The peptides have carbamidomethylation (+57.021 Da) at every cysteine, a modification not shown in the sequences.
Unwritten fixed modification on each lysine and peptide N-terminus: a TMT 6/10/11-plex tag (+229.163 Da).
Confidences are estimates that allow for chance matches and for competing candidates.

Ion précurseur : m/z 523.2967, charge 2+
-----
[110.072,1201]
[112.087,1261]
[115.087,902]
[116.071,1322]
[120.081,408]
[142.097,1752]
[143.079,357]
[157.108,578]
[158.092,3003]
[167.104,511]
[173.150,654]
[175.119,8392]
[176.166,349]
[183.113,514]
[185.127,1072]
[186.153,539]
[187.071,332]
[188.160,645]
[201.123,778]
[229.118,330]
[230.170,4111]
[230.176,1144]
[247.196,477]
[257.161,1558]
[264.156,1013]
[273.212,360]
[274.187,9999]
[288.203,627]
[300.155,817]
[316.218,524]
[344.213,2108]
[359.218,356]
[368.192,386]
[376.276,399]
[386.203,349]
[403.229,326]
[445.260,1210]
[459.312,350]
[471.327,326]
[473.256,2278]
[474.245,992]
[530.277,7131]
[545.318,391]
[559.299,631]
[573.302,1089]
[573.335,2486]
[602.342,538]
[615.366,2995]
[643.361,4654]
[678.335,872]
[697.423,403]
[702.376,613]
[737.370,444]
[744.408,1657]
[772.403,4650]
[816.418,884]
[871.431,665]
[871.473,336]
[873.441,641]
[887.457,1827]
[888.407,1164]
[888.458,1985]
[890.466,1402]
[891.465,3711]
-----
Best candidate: NEGIEVR [99%]
Modified residues: only the fixed ones
Molecular formula: C41[13C]4H77N12[15N]O15
Precursor error: +2.1 ppm
Matched intensity: 65%
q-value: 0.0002
Protein's organism: Homo sapiens
Observed mass: 1044.579 Da
Fragment ions: 274.187 = y2, 175.119 = y1, 530.277 = b3, 643.361 = b4, 772.403 = b5, 230.170 = tag ion, 158.092 = y1-NH3, 615.366 = a4, 573.335 = y5, 473.256 = b2, 344.213 = b1, 744.408 = a5, 257.161 = y2-NH3, 112.087 = Imm-R-NH3, 445.260 = a2, 300.155 = internal EGI, 201.123 = internal EV-CO, 702.376 = y6, 157.108 = y1-H2O, 316.218 = a1, 386.203 = y3-NH3, 871.473 = b6, 187.071 = internal EG, 229.118 = internal EV, 403.229 = y3

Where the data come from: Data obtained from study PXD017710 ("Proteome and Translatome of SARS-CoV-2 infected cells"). The specimen is from Homo sapiens. Sample details: run type: fraction series; material: cells; fraction: 1. Protease used: trypsin. These are HCD spectra acquired on Q Exactive HF.